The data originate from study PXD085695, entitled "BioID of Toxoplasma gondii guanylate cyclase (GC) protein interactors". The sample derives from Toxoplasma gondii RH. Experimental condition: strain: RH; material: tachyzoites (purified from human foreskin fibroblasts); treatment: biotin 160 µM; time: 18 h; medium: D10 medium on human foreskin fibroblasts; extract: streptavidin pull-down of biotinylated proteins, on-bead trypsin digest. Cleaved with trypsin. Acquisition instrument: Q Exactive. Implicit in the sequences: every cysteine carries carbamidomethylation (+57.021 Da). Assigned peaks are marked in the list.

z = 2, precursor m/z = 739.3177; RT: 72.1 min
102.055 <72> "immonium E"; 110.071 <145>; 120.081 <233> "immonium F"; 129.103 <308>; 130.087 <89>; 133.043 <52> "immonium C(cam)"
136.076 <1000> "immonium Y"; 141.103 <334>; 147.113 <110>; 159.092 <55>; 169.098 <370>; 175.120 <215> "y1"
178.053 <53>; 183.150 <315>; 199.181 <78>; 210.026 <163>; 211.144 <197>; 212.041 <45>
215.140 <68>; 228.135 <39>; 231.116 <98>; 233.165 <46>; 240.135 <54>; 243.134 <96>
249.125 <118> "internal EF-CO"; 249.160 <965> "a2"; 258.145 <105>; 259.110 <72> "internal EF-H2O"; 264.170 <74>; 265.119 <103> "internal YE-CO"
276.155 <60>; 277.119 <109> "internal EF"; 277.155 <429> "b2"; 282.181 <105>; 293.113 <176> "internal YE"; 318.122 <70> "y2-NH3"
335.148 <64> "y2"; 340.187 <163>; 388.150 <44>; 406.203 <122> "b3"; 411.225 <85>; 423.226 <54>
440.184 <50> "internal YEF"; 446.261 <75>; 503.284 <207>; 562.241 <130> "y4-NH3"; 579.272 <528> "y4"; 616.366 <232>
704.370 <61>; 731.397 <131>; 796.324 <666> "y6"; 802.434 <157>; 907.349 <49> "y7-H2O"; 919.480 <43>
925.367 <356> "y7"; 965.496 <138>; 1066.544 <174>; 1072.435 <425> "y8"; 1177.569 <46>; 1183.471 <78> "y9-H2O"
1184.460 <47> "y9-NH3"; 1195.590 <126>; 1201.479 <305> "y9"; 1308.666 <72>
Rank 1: LYEFEGCPFCR
ID confidence: 99%
Molecular formula: C66H92N16O19S2; Theoretical neutral mass: 1476.6166 Da; Error: +2.9 ppm; Explained intensity: 57%; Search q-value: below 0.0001; Taxon: Toxoplasma gondii; Precursor neutral mass: 1476.621 Da